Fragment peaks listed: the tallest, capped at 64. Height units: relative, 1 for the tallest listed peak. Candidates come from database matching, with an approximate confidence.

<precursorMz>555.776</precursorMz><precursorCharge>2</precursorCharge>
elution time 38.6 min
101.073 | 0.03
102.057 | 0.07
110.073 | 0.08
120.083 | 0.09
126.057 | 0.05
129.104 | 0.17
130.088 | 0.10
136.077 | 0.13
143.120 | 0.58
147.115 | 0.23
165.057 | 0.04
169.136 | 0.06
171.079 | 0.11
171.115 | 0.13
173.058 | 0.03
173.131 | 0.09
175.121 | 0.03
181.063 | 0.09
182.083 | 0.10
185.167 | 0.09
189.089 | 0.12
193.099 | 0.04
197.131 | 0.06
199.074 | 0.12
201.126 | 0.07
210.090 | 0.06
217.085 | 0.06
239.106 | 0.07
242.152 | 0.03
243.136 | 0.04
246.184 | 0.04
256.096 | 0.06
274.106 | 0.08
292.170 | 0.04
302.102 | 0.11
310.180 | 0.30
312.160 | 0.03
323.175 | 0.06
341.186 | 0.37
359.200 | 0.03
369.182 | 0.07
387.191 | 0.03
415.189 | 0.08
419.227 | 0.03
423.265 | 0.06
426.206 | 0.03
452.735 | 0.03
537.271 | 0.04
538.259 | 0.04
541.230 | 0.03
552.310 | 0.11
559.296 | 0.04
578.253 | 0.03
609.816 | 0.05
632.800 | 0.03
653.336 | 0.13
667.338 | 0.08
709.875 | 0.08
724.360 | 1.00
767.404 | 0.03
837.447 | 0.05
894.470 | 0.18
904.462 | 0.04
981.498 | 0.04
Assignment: ESGLGDEIYK
Confidence: tentative
Competing matches: ESGIGDEIYK, tentative
Measured neutral mass: 1109.537 Da
Peak identities (first sequence):
| m/z | ion |
|---|---|
| 147.115 | y1 |
| 310.180 | y2 |
| 423.265 | y3 |
| 552.310 | y4 |
| 667.338 | y5 |
| 724.360 | y6 |
| 837.447 | y7 |
| 419.227 | y7++ |
| 894.470 | y8 |
| 981.498 | y9 |
| 217.085 | b2 |
| 274.106 | b3 |
| 387.191 | b4 |
| 129.104 | y1-H2O |
| 130.088 | y1-NH3 |
| 292.170 | y2-H2O |
| 199.074 | b2-H2O |
| 256.096 | b3-H2O |
| 369.182 | b4-H2O |
| 426.206 | b5-H2O |
| 541.230 | b6-H2O |
| 102.057 | a1 |
| 189.089 | a2 |
| 359.200 | a4 |
| 143.120 | GL-CO internal |
| 171.115 | GL internal |
| 173.058 | GD internal |
| 243.136 | EI internal |
| 302.102 | GDE internal |
| 415.189 | LGDE internal |
| 136.077 | Y immonium |

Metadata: Sample conditions: material: bacterial cells; medium: meat simulation medium; time: exponential growth phase. The digesting enzyme was trypsin. The peptide ions were fragmented by HCD; the mass spectrometer was Q Exactive HF-X.